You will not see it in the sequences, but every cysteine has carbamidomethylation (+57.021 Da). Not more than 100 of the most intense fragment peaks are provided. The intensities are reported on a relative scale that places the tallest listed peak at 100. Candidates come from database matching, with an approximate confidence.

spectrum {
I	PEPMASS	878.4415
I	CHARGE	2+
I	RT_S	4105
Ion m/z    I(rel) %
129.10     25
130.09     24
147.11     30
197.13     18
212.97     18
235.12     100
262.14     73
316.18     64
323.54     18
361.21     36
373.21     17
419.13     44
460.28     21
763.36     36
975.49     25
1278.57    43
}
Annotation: {"y1 +K": 147.11, "y2 +D": 262.14, "y3 +V": 361.21, "y4 +V": 460.28, "y7 +GMD": 763.36, "b2 +HP": 235.12, "y1-H2O": 129.10, "y1-NH3": 130.09, "b3-H2O": 316.18, "b9-H2O": 975.49, "b12-H2O": 1278.57}
Peptide matches:
1. HPVFGQVIDGMDVVDK	probable, 90%
Precursor mass error: +1.3 ppm; Matched intensity: 81%; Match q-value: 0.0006; Protein match: Peptidyl-prolyl cis-trans isomerase (SP_0771, A0A0H2UPH6); Residues the ladder does not order: H1-P2, V3-D9, G10-D12

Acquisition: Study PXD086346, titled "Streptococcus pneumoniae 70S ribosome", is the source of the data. Taxonomy: Streptococcus pneumoniae TIGR4. Sample conditions: strain: TIGR4; material: purified 70S ribosome; genotype: wild type; extract: in-gel trypsin digest, three gel slices. Protease for the digest: trypsin. The peptides were measured on Q Exactive HF.